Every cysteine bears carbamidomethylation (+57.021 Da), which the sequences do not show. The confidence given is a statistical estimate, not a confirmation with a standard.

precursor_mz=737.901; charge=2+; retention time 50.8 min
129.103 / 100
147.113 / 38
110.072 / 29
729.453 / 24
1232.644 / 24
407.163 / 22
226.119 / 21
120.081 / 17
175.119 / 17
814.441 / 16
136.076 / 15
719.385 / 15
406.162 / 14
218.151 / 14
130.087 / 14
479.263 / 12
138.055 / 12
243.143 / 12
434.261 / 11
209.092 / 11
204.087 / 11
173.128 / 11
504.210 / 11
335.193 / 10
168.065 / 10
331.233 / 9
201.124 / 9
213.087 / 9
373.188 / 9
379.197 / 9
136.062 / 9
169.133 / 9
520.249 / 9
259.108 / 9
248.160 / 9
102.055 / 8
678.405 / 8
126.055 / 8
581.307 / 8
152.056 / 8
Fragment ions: [(147.113, "y1"), (248.160, "y2"), (335.193, "y3"), (434.261, "y4"), (729.453, "y7"), (1232.644, "y11"), (243.143, "b2"), (129.103, "y1-H2O"), (130.087, "y1-NH3"), (226.119, "b2-NH3"), (504.210, "int. PDYQ"), (136.076, "immonium Y")]
Potential peptides:
- KNPDYQPVVVSTK 0.99
Explained intensity: 47%
Backbone bonds with an ion: 6 of 12
Protein match: 26S proteasome non-ATPase regulatory subunit 2 (rpn-1, Q9GZH5)
Location: 968-980
Taxon: Caenorhabditis elegans
Neutral mass: 1473.787 Da

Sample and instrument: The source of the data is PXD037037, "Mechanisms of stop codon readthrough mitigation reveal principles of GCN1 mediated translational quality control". Species listed for the study: Caenorhabditis elegans and Homo sapiens. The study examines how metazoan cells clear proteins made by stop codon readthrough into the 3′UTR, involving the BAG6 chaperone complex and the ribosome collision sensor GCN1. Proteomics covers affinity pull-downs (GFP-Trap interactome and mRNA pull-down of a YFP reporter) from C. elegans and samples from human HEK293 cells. Proteolytic enzyme: trypsin. MS2 spectra: HCD, acquired on Q Exactive HF.